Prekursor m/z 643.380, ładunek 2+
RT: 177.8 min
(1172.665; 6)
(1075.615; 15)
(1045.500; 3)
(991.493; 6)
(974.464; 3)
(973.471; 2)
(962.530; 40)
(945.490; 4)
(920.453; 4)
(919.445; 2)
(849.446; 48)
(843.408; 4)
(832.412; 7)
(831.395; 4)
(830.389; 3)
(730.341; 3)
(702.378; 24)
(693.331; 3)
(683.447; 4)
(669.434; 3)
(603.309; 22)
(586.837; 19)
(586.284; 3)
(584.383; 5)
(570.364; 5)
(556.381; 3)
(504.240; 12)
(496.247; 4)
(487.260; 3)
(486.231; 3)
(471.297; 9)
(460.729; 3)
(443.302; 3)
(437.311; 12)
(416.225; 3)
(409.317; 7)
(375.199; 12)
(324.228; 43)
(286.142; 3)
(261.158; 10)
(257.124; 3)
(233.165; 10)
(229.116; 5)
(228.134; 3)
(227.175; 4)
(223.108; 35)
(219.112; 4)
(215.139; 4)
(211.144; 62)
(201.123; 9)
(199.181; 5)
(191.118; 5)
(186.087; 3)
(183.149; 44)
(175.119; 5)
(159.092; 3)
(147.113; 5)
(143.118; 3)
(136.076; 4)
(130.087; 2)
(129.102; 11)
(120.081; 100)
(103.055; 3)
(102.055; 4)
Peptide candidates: {"LPILFVVENNK": 0.65, "LPIIFVVENNK": 0.35}
These differ only by I and L, which have the same mass.
Fragment assignments (best match): 102.055 (imm E) | 120.081 (imm F) | 129.102 (y1-H2O) | 130.087 (y1-NH3) | 147.113 (y1) | 183.149 (a2) | 199.181 (IL-CO internal) | 201.123 (VE-CO internal) | 211.144 (b2) | 227.175 (IL internal) | 229.116 (VE internal) | 261.158 (y2) | 324.228 (b3) | 375.199 (y3) | 409.317 (a4) | 416.225 (y7-H2O^2) | 437.311 (b4) | 471.297 (PILF internal) | 486.231 (y4-H2O) | 504.240 (y4) | 556.381 (a5) | 570.364 (PILFV internal) | 584.383 (b5) | 586.284 (y5-NH3) | 586.837 (y10^2) | 603.309 (y5) | 669.434 (PILFVV internal) | 683.447 (b6) | 702.378 (y6) | 832.412 (y7-NH3) | 849.446 (y7) | 962.530 (y8) | 1075.615 (y9) | 1172.665 (y10)

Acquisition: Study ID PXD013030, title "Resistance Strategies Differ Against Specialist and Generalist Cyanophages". Recorded for this sample: organism: Synechococcus; treatment: cyanophage infection. Proteins were cut into peptides with trypsin. Acquisition: HCD on Q Exactive.